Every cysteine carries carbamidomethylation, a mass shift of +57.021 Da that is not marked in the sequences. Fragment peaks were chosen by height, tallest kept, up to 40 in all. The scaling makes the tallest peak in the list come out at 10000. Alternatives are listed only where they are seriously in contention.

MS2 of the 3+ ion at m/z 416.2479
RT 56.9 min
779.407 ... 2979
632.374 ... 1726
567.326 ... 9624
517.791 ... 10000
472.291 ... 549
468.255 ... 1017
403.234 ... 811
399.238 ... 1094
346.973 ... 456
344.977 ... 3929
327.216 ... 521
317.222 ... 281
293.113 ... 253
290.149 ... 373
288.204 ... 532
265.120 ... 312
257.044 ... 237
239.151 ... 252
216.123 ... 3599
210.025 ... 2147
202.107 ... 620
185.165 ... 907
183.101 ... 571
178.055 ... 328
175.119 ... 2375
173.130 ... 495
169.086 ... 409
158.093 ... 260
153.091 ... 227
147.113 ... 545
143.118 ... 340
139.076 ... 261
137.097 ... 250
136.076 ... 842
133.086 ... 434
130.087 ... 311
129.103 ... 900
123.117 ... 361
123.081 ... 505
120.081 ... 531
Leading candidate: IVVRQTFLDR, 99%
Calculated monoisotopic mass: 1245.7194 Da
Bond coverage: 7 of 9
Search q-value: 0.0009
Observed mass: 1245.722 Da
What each peak is:
779.407 ... 2979 (y6+)
632.374 ... 1726 (?)
567.326 ... 9624 (y9++)
517.791 ... 10000 (y8++)
472.291 ... 549 (?)
468.255 ... 1017 (y7++)
403.234 ... 811 (y3+)
399.238 ... 1094 (?)
346.973 ... 456 (?)
344.977 ... 3929 (?)
327.216 ... 521 (?)
317.222 ... 281 (?)
293.113 ... 253 (?)
290.149 ... 373 (y2+)
288.204 ... 532 (?)
265.120 ... 312 (?)
257.044 ... 237 (?)
239.151 ... 252 (?)
216.123 ... 3599 (?)
210.025 ... 2147 (?)
202.107 ... 620 (?)
185.165 ... 907 (a2+)
183.101 ... 571 (?)
178.055 ... 328 (?)
175.119 ... 2375 (y1+)
173.130 ... 495 (?)
169.086 ... 409 (?)
158.093 ... 260 (y1-NH3+)
153.091 ... 227 (?)
147.113 ... 545 (?)
143.118 ... 340 (?)
139.076 ... 261 (?)
137.097 ... 250 (?)
136.076 ... 842 (?)
133.086 ... 434 (?)
130.087 ... 311 (?)
129.103 ... 900 (?)
123.117 ... 361 (?)
123.081 ... 505 (?)
120.081 ... 531 (Imm-F)

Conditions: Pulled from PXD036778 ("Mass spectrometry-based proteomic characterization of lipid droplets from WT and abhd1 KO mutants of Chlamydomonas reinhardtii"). The sample was sourced from Chlamydomonas reinhardtii. The sample: material: isolated lipid droplets; treatment: nitrogen starvation; genotype: wild type. The digestion used trypsin. Note that the instrument was Q Exactive HF.